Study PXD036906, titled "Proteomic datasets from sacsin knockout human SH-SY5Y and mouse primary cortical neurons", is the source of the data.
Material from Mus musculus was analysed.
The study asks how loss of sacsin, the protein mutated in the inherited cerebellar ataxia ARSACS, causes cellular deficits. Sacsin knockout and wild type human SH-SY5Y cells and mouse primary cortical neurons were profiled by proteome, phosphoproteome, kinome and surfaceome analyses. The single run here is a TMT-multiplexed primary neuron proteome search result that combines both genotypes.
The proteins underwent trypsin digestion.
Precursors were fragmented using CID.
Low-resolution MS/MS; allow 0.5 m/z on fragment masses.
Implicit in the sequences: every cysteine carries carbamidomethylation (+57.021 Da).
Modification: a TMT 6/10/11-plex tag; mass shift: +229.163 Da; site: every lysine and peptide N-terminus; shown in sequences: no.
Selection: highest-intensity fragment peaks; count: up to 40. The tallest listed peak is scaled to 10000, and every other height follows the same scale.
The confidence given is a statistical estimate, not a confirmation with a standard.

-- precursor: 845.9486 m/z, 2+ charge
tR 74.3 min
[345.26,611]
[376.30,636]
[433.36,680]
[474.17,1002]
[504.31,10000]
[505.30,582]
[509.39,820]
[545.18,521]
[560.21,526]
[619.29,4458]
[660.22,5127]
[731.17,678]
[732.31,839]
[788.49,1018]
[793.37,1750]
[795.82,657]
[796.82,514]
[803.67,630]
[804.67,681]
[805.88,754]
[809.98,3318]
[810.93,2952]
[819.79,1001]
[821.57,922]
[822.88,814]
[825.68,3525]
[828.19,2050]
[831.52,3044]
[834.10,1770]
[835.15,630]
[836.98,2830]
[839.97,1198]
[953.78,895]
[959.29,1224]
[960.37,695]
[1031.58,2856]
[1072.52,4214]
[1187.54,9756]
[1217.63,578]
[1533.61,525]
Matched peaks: 376.30 [y1]; 433.36 [y2]; 504.31 [y3]; 619.29 [y4]; 732.31 [y5]; 1031.58 [y8]; 1217.63 [y10]; 345.26 [b1]; 474.17 [b2]; 545.18 [b3]; 660.22 [b4]; 731.17 [b5]; 959.29 [b7]; 1072.52 [b8]; 1187.54 [b9]; 828.19 [b6-H2O]; 836.98 [p-H2O 2+]; 505.30 [y3 iso1]; 960.37 [b7 iso1]
Peptide matches:
1) DEADADLIN(deam)AGK (prob. 0.99)
Modified residues: deamidation on N9 | Precursor error: -0.0 ppm | Share of listed intensity explained: 64% | Bonds covered: 10 of 11 | Source protein: Succinyl-CoA:3-ketoacid coenzyme A transferase 1, mitochondrial (Oxct1, Q9D0K2) | Location: 357-368 | Species: Mus musculus